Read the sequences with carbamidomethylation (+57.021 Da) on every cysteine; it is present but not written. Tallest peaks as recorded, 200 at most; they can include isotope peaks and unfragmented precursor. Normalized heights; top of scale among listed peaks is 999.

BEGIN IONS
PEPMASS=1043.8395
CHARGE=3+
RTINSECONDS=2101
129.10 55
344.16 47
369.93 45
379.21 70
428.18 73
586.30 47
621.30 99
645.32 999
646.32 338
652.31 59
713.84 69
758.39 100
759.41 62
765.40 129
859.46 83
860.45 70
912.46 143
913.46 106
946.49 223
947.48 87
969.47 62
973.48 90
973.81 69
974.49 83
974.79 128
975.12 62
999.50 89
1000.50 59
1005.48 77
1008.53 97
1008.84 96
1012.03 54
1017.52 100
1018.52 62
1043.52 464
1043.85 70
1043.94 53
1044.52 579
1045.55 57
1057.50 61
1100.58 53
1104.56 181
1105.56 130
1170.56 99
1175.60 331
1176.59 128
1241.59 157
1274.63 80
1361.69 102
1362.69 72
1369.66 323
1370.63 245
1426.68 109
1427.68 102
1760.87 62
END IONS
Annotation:
mz,ion
645.32,y6
859.46,y8 +TI
946.49,y9 +S
1017.52,y10 +A
1104.56,y11 +S
1175.60,y12 +A
1361.69,y14 +SV
1760.87,y19
379.21,b3 +HQI
652.31,b6 +TGD
765.40,b7 +L
912.46,b8 +F
999.50,b9 +S
1170.56,b11 +GN
1241.59,b12 +A
621.30,b12^2
1369.66,b13 +Q
1426.68,b14 +G
713.84,b14^2
129.10,y1-H2O
1057.50,y23-NH3^2
428.18,int PNTD
646.32,y6 isotope
913.46,b8 isotope
1018.52,y10 isotope
1105.56,y11 isotope
1362.69,y14 isotope
1427.68,b14 isotope
Call: HQITGDLFSGNAQGPSSASVASASTIPNTDAK, 99%
PTMs: none | Molecular formula: C131H209N39O50 | Precursor error: -1.4 ppm | Matched intensity: 59% | Cleavages seen: 16 of 31 | Neutral mass: 3128.497 Da | Stretches of unproven order: H1-I3, T4-D6, G10-N11, P15-A18, S19-V20, T25-I26, P27-K32

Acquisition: The digesting enzyme was trypsin. Spectra were acquired by HCD fragmentation; the instrument was LTQ Orbitrap Elite.